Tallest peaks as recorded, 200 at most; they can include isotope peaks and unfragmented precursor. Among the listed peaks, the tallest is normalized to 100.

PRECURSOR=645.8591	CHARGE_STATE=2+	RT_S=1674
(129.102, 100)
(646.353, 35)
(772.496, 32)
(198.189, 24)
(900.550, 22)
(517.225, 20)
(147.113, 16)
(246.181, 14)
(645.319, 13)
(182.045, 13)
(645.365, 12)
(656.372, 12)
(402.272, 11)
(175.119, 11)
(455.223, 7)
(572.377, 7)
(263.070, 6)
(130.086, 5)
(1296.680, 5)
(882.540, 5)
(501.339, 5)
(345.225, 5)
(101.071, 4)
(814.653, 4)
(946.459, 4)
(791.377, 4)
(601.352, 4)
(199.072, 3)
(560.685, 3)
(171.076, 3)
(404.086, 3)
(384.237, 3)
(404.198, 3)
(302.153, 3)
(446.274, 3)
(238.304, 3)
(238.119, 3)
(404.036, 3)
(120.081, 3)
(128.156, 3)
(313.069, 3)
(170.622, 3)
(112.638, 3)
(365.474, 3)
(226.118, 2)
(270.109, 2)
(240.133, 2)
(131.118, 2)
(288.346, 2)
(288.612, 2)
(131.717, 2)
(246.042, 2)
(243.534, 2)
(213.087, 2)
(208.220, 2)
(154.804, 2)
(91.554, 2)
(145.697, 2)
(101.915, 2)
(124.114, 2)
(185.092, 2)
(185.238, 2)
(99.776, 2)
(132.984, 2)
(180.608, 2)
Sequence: DM[+15.9949]KQTVAVGVVK
Estimated probability: 0.99
Molecular formula: C55H99N15O18S | Calculated mass: 1289.7013 Da | Precursor error: +1.8 ppm | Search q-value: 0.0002 | Protein match: Elongation factor 1-alpha (G4VAD2) | Location: 432-443 | Protein's organism: Schistosoma mansoni | Residues whose order the peaks leave open: D1-M2, T5-V6
Peak identities: {"101.071": "immonium Q", "129.102": "y1-H2O", "130.086": "y1-NH3", "147.113": "y1", "199.072": "b2-CH4SO", "246.181": "y2", "263.070": "b2", "402.272": "y4", "404.198": "int(M[+15.9949]KQ)", "455.223": "b4-CH4SO", "501.339": "y5", "572.377": "y6", "772.496": "y8", "882.540": "y9-H2O", "900.550": "y9", "946.459": "b9"}

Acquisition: Origin (species): Schistosoma mansoni. Conditions of this sample: material: esophageal fragment; time: adult, 45 days after mouse infection. The proteins had been digested by trypsin.